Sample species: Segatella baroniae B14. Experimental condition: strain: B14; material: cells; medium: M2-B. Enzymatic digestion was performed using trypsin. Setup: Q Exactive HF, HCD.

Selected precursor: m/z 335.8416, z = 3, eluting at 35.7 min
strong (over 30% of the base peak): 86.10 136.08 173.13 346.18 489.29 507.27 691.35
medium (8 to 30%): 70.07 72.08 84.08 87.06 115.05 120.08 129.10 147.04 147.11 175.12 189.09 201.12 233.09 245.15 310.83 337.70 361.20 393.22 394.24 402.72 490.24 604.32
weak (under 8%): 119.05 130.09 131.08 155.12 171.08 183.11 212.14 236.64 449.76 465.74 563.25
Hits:
1) GGSISDWRK - 99%
Modified residues: none
Elemental formula: C43H68N14O14
Mass error: -1.0 ppm
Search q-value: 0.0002
Source protein: Uncharacterized protein (PBR_2189, D8DWW1)
Position in protein: 338-346
Measured neutral mass: 1004.503 Da
Fragment ions: y1 +K at 147.11, y3 +WR at 489.29, y3(2+) at 245.15, y4 +D at 604.32, y5 +S at 691.35, y5(2+) at 346.18, y6(2+) +I at 402.72, b2 +GG at 115.05, y1-H2O at 129.10, y1-NH3 at 130.09, y3-NH3(2+) at 236.64, y8-H2O(2+) at 465.74, a2 at 87.06, imm. K-NH3 at 84.08, imm. L/I at 86.10